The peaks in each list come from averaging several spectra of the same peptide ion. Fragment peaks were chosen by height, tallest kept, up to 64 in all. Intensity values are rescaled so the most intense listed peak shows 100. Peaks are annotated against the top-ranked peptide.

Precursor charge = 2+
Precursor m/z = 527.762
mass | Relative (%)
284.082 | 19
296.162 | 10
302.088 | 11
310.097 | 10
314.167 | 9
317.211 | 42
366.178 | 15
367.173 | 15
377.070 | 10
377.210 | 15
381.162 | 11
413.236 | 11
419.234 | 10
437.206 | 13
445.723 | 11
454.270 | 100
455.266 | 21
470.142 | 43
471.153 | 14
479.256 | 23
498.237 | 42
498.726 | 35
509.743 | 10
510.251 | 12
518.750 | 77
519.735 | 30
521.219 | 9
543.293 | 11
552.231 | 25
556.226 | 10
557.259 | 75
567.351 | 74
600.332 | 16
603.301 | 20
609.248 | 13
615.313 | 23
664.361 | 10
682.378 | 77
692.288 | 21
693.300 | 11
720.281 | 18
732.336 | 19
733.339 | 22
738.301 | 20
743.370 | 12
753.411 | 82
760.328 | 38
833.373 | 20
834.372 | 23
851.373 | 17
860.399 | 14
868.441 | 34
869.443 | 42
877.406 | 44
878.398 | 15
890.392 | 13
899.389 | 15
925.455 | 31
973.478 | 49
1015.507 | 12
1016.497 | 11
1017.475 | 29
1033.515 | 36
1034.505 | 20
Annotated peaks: y3 +LGK 317.211; y4 +H 454.270; y5 +L 567.351; y6 +D 682.378; y7 +A 753.411; y7++ 377.210; y8 +D 868.441; y9 +G 925.455; b3 +EGD 302.088; b7 738.301; b8 +L 851.373; y6-H2O 664.361; b3-H2O 284.082; b5-H2O 470.142; b7-H2O 720.281; b8-H2O 833.373; b9-H2O 890.392; p-H2O++ 518.750; int(ADLH) 437.206; int(DLHL) 479.256; y4 isotope 455.266; b5-H2O isotope 471.153
Call: EGDADLHLGK (0.99)
PTMs: none
Elemental formula: C44H71N13O17
Monoisotopic mass: 1053.5091 Da
Order not shown by the fragments: G9-K10

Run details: Species of origin: Zea mays. Fragmentation: CID.